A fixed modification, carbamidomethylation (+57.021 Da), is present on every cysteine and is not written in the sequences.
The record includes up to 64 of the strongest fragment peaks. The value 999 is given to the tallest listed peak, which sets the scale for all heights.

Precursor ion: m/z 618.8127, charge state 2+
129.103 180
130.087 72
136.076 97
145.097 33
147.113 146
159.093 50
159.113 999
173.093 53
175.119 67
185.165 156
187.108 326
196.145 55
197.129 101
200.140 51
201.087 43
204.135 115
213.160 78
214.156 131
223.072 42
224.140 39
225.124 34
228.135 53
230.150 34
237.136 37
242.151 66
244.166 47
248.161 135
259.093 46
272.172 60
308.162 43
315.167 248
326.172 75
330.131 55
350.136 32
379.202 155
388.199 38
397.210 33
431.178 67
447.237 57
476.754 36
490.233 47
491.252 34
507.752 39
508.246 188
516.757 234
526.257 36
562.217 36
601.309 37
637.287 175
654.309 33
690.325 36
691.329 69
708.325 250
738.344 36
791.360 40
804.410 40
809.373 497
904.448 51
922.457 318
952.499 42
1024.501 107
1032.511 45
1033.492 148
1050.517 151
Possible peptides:
- SVQLTAEEMTK [99%]
Calculated mass: 1235.6068 Da | Bonds covered: 9 of 10 | Neutral mass: 1235.611 Da | Order not shown by the fragments: S1-V2
Peak annotations:
147.113 y1+
248.161 y2+
379.202 y3+
508.246 y4+
637.287 y5+
708.325 y6+
809.373 y7+
922.457 y8+
1050.517 y9+
187.108 b2+
315.167 b3+
129.103 y1-H2O+
130.087 y1-NH3+
230.150 y2-H2O+
490.233 y4-H2O+
791.360 y7-H2O+
904.448 y8-H2O+
1032.511 y9-H2O+
1033.492 y9-NH3+
516.757 y9-H2O++
159.113 a2+
145.097 int. TA-CO
173.093 int. TA
200.140 int. VQ-CO
201.087 int. AE
214.156 int. QL-CO
228.135 int. VQ
242.151 int. QL
259.093 int. EE
330.131 int. AEE
431.178 int. TAEE

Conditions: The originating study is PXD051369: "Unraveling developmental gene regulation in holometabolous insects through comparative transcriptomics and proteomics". The biological source of the sample is Bombyx mori. The sample: material: whole animal; time: pupa, day 3 post-pupation; stage: pupa. The protease here was trypsin. The fragmentation method was HCD, and the measurements were made on Orbitrap Exploris 480.